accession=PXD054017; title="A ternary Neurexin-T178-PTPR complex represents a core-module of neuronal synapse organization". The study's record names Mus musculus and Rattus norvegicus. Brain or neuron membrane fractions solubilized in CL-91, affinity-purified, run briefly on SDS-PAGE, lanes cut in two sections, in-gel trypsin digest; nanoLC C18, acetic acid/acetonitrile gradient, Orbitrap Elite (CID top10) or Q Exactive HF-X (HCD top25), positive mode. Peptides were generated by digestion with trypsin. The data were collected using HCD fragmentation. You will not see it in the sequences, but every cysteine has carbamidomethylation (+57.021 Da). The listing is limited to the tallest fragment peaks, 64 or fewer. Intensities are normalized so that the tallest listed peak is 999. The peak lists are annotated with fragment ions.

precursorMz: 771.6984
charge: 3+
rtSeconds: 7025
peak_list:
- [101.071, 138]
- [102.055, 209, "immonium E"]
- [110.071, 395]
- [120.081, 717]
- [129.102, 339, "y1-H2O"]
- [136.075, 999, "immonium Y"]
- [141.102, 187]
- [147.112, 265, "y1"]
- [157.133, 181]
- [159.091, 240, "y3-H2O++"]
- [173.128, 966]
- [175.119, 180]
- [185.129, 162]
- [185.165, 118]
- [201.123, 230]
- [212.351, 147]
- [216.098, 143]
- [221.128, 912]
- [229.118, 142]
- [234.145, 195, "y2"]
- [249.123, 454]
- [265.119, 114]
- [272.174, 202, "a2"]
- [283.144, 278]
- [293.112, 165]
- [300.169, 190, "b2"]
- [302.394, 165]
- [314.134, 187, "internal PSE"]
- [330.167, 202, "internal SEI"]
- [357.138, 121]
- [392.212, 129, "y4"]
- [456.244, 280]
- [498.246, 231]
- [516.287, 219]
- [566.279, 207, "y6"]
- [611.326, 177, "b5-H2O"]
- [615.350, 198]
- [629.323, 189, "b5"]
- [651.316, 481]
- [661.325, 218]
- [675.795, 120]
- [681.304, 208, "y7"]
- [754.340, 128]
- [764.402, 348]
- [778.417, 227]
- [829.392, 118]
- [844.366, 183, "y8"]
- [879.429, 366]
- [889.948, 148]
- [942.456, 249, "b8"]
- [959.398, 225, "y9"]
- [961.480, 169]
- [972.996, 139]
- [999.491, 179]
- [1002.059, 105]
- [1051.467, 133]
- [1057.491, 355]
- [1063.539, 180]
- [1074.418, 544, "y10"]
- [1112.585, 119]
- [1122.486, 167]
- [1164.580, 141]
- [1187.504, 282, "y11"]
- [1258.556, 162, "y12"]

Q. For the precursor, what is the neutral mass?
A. Evaluating 3 × (m/z − 1.00728) gives 2312.073 Da.

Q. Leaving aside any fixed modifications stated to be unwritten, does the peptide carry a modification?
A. The answer is no.

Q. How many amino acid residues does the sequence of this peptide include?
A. Number of residues: 21.

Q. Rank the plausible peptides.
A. LWSEIPSEIAIDDYDSSGTSK 0.99

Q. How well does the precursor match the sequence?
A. Theoretical m/z 771.6971; mass error +1.6 ppm.

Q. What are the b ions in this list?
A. b2, b5 and b8.